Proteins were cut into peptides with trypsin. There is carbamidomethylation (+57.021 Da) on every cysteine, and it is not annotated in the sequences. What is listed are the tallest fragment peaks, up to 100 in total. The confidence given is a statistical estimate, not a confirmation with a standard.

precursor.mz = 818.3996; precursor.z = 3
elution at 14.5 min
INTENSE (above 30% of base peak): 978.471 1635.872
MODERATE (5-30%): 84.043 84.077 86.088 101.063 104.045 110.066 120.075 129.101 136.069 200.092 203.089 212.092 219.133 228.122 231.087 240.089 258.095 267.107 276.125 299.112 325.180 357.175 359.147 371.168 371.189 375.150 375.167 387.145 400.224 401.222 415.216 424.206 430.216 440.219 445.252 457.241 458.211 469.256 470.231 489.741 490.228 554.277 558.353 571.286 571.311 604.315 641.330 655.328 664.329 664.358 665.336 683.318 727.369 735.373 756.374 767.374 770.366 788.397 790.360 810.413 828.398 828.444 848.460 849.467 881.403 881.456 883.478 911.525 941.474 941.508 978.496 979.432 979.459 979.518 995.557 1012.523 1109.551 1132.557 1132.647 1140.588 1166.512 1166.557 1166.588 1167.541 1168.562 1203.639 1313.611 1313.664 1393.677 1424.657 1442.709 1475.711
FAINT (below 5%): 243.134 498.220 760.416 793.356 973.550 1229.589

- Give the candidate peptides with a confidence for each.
  * TEQVLEQIAQFGMPNYFGPQR [99%]

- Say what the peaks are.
  * 400.224 = y3
* 457.241 = y4
* 604.315 = y5
* 767.374 = y6
* 978.471 = y8
* 489.741 = y8++
* 1166.557 = y10
* 1313.611 = y11
* 359.147 = b3
* 571.311 = b5
* 828.398 = b7
* 941.508 = b8
* 1012.523 = b9
* 1140.588 = b10
* 1475.711 = b13
* 1424.657 = y12-NH3
* 1167.541 = y20-H2O++
* 440.219 = b4-H2O
* 554.277 = b5-NH3
* 683.318 = b6-NH3
* 810.413 = b7-H2O
* 357.175 = internal EQV
* 371.189 = internal LEQ
* 375.167 = internal PNY
* 84.043 = immonium E-H2O

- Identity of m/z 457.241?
  At m/z 457.241: y4, corresponding to the last 4 residues (GPQR), charge 1+.

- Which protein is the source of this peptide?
  RNA pseudouridylate synthase (B0X64_07550, A0A4Y4XG92, Helicobacter pylori), residues 149 to 169 (shared; other genes: 1).

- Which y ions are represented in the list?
  y3, y4, y5, y6, y8, y10 and y11.